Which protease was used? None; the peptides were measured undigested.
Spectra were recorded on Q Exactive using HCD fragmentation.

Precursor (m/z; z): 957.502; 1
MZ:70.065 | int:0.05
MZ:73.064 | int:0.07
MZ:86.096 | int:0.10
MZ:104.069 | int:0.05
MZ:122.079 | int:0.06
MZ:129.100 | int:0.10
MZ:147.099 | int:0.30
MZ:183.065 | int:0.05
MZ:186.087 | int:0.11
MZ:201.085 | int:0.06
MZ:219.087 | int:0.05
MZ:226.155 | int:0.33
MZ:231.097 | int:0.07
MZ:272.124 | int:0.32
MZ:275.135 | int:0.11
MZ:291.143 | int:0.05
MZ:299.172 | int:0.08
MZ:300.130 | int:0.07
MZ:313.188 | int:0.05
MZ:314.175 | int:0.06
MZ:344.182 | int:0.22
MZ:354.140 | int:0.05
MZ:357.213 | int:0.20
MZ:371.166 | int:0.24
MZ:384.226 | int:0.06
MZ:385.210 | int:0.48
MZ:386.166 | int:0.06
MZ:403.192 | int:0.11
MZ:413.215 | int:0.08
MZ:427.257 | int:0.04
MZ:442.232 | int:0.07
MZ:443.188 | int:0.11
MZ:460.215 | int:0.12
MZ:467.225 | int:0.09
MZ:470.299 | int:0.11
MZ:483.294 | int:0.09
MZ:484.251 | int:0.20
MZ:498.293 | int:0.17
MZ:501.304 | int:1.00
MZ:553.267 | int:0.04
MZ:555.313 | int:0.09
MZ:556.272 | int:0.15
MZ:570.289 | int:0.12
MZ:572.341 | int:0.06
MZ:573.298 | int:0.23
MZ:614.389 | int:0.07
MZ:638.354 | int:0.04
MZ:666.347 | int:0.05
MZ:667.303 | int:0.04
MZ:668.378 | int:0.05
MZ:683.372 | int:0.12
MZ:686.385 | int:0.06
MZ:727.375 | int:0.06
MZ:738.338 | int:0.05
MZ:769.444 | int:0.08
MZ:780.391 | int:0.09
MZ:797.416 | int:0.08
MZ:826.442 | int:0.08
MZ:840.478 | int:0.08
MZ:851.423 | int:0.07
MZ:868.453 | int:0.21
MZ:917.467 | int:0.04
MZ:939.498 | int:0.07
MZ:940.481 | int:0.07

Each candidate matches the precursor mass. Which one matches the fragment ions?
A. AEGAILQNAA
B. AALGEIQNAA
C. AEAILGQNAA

AEAILGQNAA, listed as C.

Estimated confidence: 99%
Ions assigned:
86.096  imm. L/I
201.085  b2
272.124  b3
275.135  y3
299.172  int. LGQ
300.130  int. GQN
357.213  a4
371.166  int. GQNA
385.210  b4
403.192  y4
413.215  int. LGQN
427.257  int. EAIL
443.188  y5-NH3
460.215  y5
470.299  a5
498.293  b5
555.313  b6
556.272  y6-NH3
573.298  y6
666.347  b7-NH3
683.372  b7
686.385  y7
780.391  b8-NH3
797.416  b8
851.423  b9-NH3
868.453  b9
939.498  parent-H2O
940.481  parent-NH3